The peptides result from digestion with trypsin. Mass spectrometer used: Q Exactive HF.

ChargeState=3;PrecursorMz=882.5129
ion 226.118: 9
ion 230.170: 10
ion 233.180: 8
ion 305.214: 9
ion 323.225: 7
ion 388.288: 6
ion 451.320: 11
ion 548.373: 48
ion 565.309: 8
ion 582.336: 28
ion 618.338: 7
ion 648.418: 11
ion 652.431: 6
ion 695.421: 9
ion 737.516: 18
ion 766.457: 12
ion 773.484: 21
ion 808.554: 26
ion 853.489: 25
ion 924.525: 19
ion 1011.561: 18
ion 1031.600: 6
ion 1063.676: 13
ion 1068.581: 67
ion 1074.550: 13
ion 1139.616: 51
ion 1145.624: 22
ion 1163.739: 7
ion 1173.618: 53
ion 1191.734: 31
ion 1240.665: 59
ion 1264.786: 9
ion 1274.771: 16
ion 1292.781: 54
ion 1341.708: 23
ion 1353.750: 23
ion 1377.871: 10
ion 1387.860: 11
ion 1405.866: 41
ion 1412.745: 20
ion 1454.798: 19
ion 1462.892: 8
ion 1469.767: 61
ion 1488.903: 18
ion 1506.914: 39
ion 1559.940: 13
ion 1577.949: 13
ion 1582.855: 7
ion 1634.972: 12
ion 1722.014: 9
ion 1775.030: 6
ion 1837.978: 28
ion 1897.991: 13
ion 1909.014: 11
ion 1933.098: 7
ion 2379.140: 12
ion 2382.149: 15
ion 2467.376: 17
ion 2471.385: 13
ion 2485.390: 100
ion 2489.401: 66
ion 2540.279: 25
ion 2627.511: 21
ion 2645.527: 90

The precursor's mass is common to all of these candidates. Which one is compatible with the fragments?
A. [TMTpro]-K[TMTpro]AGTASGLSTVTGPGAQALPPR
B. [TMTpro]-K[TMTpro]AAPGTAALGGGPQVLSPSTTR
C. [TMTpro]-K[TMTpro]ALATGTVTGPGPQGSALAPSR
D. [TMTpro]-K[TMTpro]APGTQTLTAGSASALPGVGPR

Pick D, [TMTpro]-K[TMTpro]APGTQTLTAGSASALPGVGPR. Count the b and y ions that match: 6 for A, 5 for B, 5 for C and 24 for D.

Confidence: high
Fragment assignments:
prec+ 2645.527
y12+ 1068.581
y14+ 1240.665
b7+ 1292.781
y13+ 1139.616
b8+ 1405.866
b9+ 1506.914
b6+ 1191.734
y20+ 1837.978
y6+ 582.336
b2+ 808.554
y9+ 853.489
y15+ 1353.750
y10+ 924.525
y16+ 1454.798
y11+ 1011.561
b1+ 737.516
b9-H2O+ 1488.903
b7-H2O+ 1274.771
b10-H2O+ 1559.940
b10+ 1577.949
b5+ 1063.676
y8+ 766.457
b11+ 1634.972
b8-H2O+ 1387.860
y21+ 1909.014
a8+ 1377.871
whole tag 305.214
a7+ 1264.786
b12+ 1722.014
int(APG) 226.118
y7+ 695.421
y6-NH3+ 565.309
a6+ 1163.739
y17+ 1582.855
b15-H2O+ 1933.098
b13-H2O+ 1775.030